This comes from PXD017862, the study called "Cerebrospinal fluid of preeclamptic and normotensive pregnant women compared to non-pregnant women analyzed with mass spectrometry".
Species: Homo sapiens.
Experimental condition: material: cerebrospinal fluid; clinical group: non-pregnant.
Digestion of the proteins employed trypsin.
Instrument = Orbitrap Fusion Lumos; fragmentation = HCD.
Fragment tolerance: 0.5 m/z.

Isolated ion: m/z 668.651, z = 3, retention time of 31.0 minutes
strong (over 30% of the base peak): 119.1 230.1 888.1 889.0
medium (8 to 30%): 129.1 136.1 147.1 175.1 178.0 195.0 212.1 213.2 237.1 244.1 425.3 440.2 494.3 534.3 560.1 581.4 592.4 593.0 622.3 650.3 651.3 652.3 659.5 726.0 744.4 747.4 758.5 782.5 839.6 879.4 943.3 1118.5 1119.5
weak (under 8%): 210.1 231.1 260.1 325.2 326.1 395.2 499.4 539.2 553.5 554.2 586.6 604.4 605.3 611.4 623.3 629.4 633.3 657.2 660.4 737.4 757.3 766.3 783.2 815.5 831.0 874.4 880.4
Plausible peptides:
- TQPNLDNCPFHDQPHLK, 0.99
Bonds covered: 12 of 16; From protein: Cystatin-C (CST3, P01034); Position in protein: 102-118; Species: Homo sapiens; Observed mass: 2002.931 Da
Peak annotations:
129.1  y1-H2O
147.1  y1
212.1  b2-H2O
230.1  b2
260.1  y2
494.3  y4
554.2  b5
560.1  y9++ or y14+++
592.4  y15+++
604.4  y5-H2O
605.3  y5-NH3
611.4  y10++
622.3  y5
651.3  b6-H2O
659.5  y11-H2O++
726.0  y12++
737.4  y6
766.3  b7-NH3
782.5  y13++
783.2  b7
839.6  y14++
874.4  y7
888.1  y15++
1118.5  y9
1119.5  y9 iso1